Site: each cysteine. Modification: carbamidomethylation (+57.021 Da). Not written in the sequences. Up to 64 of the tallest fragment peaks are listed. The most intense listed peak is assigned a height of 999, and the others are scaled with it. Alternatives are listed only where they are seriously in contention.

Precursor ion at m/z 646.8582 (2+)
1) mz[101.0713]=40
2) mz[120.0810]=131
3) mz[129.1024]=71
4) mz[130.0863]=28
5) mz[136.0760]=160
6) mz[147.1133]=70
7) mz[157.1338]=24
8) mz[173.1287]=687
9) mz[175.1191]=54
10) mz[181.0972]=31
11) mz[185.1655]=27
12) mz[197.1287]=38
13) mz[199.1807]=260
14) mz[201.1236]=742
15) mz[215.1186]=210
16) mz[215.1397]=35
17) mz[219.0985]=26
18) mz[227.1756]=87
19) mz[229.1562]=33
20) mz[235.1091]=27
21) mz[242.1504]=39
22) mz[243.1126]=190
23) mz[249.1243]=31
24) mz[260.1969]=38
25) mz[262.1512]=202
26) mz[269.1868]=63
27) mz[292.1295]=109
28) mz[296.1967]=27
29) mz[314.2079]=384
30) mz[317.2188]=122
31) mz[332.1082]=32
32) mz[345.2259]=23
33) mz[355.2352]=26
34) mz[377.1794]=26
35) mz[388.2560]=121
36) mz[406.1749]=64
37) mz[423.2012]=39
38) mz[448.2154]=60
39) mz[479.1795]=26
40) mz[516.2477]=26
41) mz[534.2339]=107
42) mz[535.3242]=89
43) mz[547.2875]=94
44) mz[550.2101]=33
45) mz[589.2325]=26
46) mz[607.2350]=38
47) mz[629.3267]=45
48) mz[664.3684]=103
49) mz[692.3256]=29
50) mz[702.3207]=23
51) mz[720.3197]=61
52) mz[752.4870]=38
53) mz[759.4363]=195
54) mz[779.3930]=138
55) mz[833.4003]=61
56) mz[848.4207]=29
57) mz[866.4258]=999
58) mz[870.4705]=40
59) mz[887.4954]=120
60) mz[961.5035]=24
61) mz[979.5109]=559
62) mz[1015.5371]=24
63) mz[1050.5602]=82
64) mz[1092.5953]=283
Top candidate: SLLISDEFAGLK
Posterior probability: 0.99
Competing matches: none close
Modified residues: none
Monoisotopic mass: 1291.7024 Da
Precursor error: -0.4 ppm
Intensity explained: 66%
Bond coverage: 10 of 11
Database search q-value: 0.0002
Protein: Negative modulator of initiation of replication (seqA, Q9KQA4)
Taxon: Vibrio cholerae
Peak annotations:
120.08 → Imm-F
129.10 → y(1)-H2O
130.09 → y(1)-NH3
147.11 → y(1)
173.13 → a(2)
199.18 → int LL-CO
201.12 → b(2)
227.18 → int LL
242.15 → int AGL
260.20 → y(2)
296.20 → b(3)-H2O
314.21 → b(3)
317.22 → y(3)
332.11 → int SDE
388.26 → y(4)
479.18 → int SDEF
535.32 → y(5)
664.37 → y(6)
779.39 → y(7)
848.42 → y(8)-H2O
866.43 → y(8)
961.50 → y(9)-H2O
979.51 → y(9)
1092.60 → y(10)

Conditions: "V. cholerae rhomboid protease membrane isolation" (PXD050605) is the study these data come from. Sampled organism(s): Vibrio cholerae O1 biovar El Tor str. N16961. Membrane fractions of Vibrio cholerae wild type, a glpG deletion mutant and an rssP insertion mutant were compared by label-free proteomics. The aim was to find proteins that need the rhomboid proteases GlpG or RssP for membrane localization. The digestion used trypsin. Recorded on Orbitrap Fusion Lumos.